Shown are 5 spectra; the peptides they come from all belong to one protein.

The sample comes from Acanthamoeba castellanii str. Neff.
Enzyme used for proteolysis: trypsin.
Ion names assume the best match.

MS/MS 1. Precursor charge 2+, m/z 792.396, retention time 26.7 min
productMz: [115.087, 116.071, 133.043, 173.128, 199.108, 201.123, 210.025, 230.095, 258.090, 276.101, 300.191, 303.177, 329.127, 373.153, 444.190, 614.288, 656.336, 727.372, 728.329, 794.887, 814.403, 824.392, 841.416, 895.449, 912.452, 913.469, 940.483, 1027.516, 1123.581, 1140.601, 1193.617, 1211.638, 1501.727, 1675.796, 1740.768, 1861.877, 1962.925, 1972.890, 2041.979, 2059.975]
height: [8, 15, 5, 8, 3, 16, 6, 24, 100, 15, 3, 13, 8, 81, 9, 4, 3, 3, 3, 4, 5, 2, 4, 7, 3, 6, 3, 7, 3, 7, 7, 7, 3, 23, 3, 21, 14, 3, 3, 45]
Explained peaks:
  116.071 y1+ +P
  276.101 y2+ +C[+57.0215]
  373.153 y3+ +P
  444.190 y4+ +A
  201.123 b2+ +SL
  300.191 b3+ +V
  814.403 b9+
  913.469 b10+ +V
  1027.516 b11+ +N
  1140.601 b12+ +L
  1211.638 b13+ +A
  258.090 y2-H2O+
  1123.581 b12-NH3+
  1193.617 b13-H2O+
  173.128 a2+
  329.127 internal APC[+57.0215]
  133.043 imm. C(cam)
Candidates:
- SLVGQGSGQVNLAPC[+57.0215]P, very strong, 99%

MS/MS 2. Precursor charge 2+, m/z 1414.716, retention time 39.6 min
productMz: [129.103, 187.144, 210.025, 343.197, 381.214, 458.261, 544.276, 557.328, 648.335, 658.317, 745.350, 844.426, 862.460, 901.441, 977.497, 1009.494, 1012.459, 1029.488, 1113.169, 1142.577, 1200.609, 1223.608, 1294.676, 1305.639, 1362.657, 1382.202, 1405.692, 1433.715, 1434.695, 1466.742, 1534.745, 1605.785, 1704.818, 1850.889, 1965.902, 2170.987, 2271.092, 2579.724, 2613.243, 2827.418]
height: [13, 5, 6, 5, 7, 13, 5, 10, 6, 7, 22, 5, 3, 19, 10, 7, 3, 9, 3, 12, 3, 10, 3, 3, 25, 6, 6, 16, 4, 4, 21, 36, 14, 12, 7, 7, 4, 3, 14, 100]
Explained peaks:
  381.214 y3+ +FSK
  544.276 y4+ +Y
  658.317 y5+ +N
  745.350 y6+ +S
  844.426 y7+ +V
  901.441 y8+ +G
  1029.488 y9+ +Q
  1142.577 y10+ +L
  1305.639 y11+ +Y
  1362.657 y12+ +G
  1433.715 y13+ +A
  1534.745 y14+ +T
  1605.785 y15+ +A
  458.261 b4+
  557.328 b5+ +V
  862.460 b8+ +TGF
  977.497 b9+ +D
  1223.608 b11+ +FV
  1294.676 b12+ +A
  1466.742 b14+ +TA
  129.103 y1-H2O+
  1012.459 y9-NH3+
  187.144 a2+
  1405.692 precursor-H2O++
  343.197 internal KDV
Candidates:
- TIKDVTGFDFVATAGYLQGVSNYFSK, very strong, 99%

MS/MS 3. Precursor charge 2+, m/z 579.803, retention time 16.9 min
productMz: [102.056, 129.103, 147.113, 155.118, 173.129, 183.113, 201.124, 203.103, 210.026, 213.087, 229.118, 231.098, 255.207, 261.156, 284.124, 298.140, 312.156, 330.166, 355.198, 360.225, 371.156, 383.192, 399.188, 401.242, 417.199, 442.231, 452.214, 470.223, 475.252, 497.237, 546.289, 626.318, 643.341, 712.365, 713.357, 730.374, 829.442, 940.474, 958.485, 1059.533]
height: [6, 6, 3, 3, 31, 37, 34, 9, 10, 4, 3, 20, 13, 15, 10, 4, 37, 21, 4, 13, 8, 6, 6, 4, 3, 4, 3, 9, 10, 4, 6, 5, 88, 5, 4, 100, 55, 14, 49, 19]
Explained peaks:
  147.113 y1+ +K
  261.156 y2+ +N
  360.225 y3+ +V
  475.252 y4+ +D
  546.289 y5+ +A
  643.341 y6+ +P
  730.374 y7+ +S
  829.442 y8+ +V
  958.485 y9+ +E
  1059.533 y10+ +T
  201.124 b2+ +VT
  330.166 b3+ +E
  129.103 y1-H2O+
  626.318 y6-NH3+
  712.365 y7-H2O+
  940.474 y9-H2O+
  183.113 b2-H2O+
  312.156 b3-H2O+
  173.129 a2+
  203.103 internal TE-CO
  213.087 internal TE-H2O
  229.118 internal EV
  231.098 internal TE
  284.124 internal PAD
  355.198 internal VSPA
  371.156 internal SPAD
  383.192 internal PADV
  417.199 internal TEVS
  497.237 internal PADVN
  102.056 imm. E
Candidates:
- VTEVSPADVNK, very strong, 99%

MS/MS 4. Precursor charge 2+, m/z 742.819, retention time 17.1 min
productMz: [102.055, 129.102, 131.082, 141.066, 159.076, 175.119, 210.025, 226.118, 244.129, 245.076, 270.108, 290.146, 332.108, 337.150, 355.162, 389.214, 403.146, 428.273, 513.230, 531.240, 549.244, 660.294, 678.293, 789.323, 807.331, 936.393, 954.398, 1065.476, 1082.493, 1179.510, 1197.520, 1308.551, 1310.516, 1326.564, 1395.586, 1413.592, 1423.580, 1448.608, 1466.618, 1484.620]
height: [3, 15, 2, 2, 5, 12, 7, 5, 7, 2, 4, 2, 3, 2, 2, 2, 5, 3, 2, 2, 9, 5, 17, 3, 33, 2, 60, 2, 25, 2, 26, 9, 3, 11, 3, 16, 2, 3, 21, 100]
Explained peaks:
  175.119 y1+ +R
  290.146 y2+ +D
  389.214 y3+ +V
  549.244 y4+ +C[+57.0215]
  678.293 y5+ +E
  807.331 y6+ +E
  954.398 y7+ +F
  1082.493 y8+ +K
  1197.520 y9+ +D
  1326.564 y10+ +E
  1413.592 y11+ +S
  159.076 b2+ +AS
  403.146 b4+ +ED
  531.240 b5+ +K
  936.393 b8+ +FEE
  1310.516 b11+ +C[+57.0215]VD
  789.323 y6-H2O+
  1065.476 y8-NH3+
  1179.510 y9-H2O+
  1308.551 y10-H2O+
  1395.586 y11-H2O+
  141.066 b2-H2O+
  270.108 b3-H2O+
  513.230 b5-H2O+
  660.294 b6-H2O+
  131.082 a2+
  244.129 internal DK
  245.076 internal ED
  332.108 internal SED
  102.055 imm. E
Candidates:
- ASEDKFEEC[+57.0215]VDR, very strong, 99%

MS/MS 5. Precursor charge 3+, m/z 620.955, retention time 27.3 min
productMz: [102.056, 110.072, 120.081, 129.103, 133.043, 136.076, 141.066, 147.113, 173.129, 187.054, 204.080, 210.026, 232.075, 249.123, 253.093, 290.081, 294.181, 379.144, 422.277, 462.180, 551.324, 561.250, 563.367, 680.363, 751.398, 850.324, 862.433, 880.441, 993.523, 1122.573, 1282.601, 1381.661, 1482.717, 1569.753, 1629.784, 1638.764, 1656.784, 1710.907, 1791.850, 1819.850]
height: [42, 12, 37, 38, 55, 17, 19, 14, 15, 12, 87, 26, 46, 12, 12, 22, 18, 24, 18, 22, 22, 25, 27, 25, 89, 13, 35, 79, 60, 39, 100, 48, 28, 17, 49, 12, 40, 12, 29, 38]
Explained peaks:
  147.113 y1+ +K
  294.181 y2+ +F
  422.277 y3+ +K
  551.324 y4+ +E
  680.363 y5+ +E
  751.398 y6+ +A
  880.441 y7+ +E
  993.523 y8+ +L
  1122.573 y9+ +E
  1282.601 y10+ +C[+57.0215]
  1381.661 y11+ +V
  1482.717 y12+ +T
  1629.784 y13+ +F
  232.075 b2+ +C[+57.0215]A
  379.144 b3+ +F
  129.103 y1-H2O+
  862.433 y7-H2O+
  462.180 b4-H2O+
  561.250 b5-H2O+
  850.324 b7-H2O+
  133.043 a1+
  204.080 a2+
  249.123 internal FT
  290.081 internal C[+57.0215]E
  102.056 imm. E
  120.081 imm. F
Candidates:
- C[+57.0215]AFTVC[+57.0215]ELEAEEKFK, very strong, 99%

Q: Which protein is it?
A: Choice-of-anchor A domain-containing protein (ACA1_164810, L8GRM4).

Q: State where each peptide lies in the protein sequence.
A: ASEDKFEECVDR (150-161), CAFTVCELEAEEKFK (164-178), TIKDVTGFDFVATAGYLQGVSNYFSK (392-417), VTEVSPADVNK (428-438), SLVGQGSGQVNLAPCP (517-532).

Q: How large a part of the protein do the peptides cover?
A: Together they cover 80 out of 532 residues (15%).